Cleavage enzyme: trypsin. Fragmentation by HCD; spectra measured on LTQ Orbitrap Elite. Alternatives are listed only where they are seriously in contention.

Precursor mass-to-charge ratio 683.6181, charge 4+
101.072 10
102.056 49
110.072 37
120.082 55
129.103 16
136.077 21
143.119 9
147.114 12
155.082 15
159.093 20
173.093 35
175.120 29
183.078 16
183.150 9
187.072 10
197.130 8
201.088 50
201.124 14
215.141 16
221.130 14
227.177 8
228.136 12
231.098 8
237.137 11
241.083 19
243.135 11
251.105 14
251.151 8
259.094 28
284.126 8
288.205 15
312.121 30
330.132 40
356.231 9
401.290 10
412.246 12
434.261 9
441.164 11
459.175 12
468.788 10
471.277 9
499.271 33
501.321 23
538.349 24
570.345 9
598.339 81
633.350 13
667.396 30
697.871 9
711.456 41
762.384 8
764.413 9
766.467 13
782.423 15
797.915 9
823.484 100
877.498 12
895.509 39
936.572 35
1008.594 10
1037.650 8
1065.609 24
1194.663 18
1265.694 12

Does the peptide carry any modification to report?
No modification to report.

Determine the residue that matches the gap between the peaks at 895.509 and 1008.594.
The gap amounts to 113.085; the matching residue is leucine or isoleucine (L/I) at residue mass 113.084.

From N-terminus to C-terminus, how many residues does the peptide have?
The peptide has 24 residues.

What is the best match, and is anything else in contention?
TFIHVPSLIEAEEAEEIGVEHLLR, 98%

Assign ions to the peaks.
175.120 y1
288.205 y2
401.290 y3
538.349 y4
667.396 y5
766.467 y6
823.484 y7
412.246 y7^2+
936.572 y8
468.788 y8^2+
1065.609 y9
1194.663 y10
1265.694 y11
633.350 y11^2+
697.871 y12^2+
797.915 y14^2+
499.271 b4
598.339 b5
782.423 b7
895.509 b8
1008.594 b9
764.413 b7-H2O
877.498 b8-H2O
221.130 a2
471.277 a4
570.345 a5
173.093 EA-CO internal
183.078 EA-H2O internal
197.130 VP internal
201.088 EA internal
201.124 SL internal
215.141 IE-CO internal
227.177 LI internal
231.098 EE-CO internal
237.137 HV internal
241.083 EE-H2O internal
243.135 IE internal
251.151 IH internal
259.094 EE internal
312.121 EAE-H2O internal
330.132 EAE internal
459.175 EAEE internal
102.056 imm(E)
110.072 imm(H)
120.082 imm(F)